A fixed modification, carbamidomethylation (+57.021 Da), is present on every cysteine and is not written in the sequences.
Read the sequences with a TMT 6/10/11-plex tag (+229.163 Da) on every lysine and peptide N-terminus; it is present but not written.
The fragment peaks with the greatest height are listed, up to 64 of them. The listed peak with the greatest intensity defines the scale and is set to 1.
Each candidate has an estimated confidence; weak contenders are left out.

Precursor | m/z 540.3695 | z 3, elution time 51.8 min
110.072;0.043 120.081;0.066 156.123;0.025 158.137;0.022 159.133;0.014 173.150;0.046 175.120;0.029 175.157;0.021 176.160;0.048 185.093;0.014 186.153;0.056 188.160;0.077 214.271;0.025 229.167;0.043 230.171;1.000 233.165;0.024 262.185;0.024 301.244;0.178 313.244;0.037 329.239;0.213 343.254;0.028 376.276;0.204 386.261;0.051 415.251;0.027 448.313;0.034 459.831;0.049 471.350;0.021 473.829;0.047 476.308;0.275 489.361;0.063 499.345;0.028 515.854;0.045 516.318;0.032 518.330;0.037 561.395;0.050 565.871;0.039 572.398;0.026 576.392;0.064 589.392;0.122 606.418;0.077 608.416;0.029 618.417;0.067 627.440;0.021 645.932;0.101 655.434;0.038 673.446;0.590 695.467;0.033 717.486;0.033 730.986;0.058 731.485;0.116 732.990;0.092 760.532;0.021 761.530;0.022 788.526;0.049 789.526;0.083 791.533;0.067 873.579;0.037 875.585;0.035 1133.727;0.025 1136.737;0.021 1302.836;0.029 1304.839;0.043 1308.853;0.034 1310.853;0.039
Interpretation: VFIKPSIK - high
Molecular formula: C70[13C]12H138N13[15N]3O16; Bond coverage: 7 of 7; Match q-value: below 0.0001; Species: Mus musculus; Precursor neutral mass: 1618.087 Da; Order not shown by the fragments: none
Fragment ions: 376.28 y1; 489.36 y2; 576.39 y3; 673.45 y4; 515.85 y5++; 572.40 y6++; 645.93 y7++; 329.24 b1; 476.31 b2; 589.39 b3; 473.83 b4++; 565.87 b6++; 471.35 y2-H2O; 655.43 y4-H2O; 301.24 a1; 448.31 a2; 561.40 a3; 185.09 int(PS); 618.42 int(FIK); 120.08 immonium F; 230.17 cleaved tag

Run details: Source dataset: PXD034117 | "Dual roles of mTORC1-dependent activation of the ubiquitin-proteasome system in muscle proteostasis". Sampled organism(s): Mus musculus. Conditions of this sample: material: skeletal muscle. enzyme=trypsin. Instrument | Q Exactive HF.